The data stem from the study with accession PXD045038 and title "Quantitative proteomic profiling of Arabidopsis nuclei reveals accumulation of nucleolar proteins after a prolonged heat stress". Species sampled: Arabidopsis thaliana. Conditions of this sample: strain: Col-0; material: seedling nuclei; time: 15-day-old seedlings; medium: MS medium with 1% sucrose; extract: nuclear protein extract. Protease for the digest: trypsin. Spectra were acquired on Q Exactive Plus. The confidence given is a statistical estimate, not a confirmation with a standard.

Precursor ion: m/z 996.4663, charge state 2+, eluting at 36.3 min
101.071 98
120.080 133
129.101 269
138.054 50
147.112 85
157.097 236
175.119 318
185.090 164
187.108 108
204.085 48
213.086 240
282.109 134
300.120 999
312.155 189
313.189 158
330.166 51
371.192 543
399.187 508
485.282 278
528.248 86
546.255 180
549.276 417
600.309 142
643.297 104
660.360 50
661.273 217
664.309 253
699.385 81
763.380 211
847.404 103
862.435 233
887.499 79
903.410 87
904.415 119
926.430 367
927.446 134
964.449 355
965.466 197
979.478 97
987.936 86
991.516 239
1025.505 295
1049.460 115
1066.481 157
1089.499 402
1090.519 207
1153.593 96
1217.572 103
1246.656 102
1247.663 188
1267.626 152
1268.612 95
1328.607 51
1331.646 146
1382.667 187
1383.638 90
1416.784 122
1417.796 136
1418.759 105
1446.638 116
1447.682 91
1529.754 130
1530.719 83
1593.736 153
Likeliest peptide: SPDVFDNKYYVDLM(+15.99)NR [very high]
PTMs: oxidation on M14 | Chemical formula: C88H130N22O29S | Calculated mass: 1990.9095 Da | Precursor error: +4.3 ppm | Bonds covered: 11 of 15 | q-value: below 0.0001 | Measured neutral mass: 1990.918 Da | Order not fixed by the main ion series: S1-P2, N7-K8, L13-N15
Interpreted peaks: 175.119 y1; 549.276 y4; 664.309 y5; 763.380 y6; 926.430 y7; 1089.499 y8; 1331.646 y10; 1593.736 y12; 904.415 y14^2; 185.090 b2; 300.120 b3; 399.187 b4; 546.255 b5; 661.273 b6; 903.410 b8; 1066.481 b9; 1328.607 b11; 485.282 y4-CH4SO; 862.435 y7-CH4SO; 1025.505 y8-CH4SO; 1153.593 y9-CH4SO; 600.309 y9-H2O^2; 1382.667 y11-CH4SO; 282.109 b3-H2O; 528.248 b5-H2O; 1049.460 b9-NH3; 157.097 a2; 371.192 a4; 987.936 prec-NH3^2; 213.086 int(PD); 312.155 int(PDV); 120.080 imm F